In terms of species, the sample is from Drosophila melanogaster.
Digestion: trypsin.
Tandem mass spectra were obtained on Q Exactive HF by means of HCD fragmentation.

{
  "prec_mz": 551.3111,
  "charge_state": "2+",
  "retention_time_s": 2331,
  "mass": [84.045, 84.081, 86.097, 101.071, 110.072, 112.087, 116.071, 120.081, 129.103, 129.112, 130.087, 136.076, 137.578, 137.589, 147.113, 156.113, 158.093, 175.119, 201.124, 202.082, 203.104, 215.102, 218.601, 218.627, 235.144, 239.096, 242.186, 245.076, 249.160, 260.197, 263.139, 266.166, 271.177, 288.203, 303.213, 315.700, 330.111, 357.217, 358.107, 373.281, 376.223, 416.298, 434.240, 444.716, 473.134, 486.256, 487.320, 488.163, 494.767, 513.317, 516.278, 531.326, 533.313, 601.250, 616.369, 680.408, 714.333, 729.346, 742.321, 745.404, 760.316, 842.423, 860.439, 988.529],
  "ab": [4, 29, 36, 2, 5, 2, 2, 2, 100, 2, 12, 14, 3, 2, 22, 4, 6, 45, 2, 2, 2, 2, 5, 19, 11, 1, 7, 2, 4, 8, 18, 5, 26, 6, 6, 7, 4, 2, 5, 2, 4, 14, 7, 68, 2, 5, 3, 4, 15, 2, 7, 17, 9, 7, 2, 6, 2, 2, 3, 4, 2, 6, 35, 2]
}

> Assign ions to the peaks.
147.113 is y1 +K, 260.197 is y2 +L, 373.281 is y3 +L, 487.320 is y4 +N, 616.369 is y5 +E, 745.404 is y6 +E, 860.439 is y7 +D, 988.529 is y8 +K, 494.767 is y8 2+, 242.186 is b2 +LK, 357.217 is b3 +D, 486.256 is b4 +E, 729.346 is b6 +EN, 842.423 is b7 +L, 129.103 is y1-H2O, 130.087 is y1-NH3, 488.163 is int DEEN, 84.045 is imm E-H2O, 84.081 is imm K-NH3, 86.097 is imm L/I

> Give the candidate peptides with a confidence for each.
1) LKDEENLLK - 99%

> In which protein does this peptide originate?
Obg-like ATPase 1 (CG1354, Q8SWU7), residues 153 to 161; number of other genes with the same peptide: 2.

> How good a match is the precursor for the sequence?
Against the calculated m/z of 551.3111, the error is -0.1 ppm.

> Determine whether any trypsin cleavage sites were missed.
n = 1; after K2.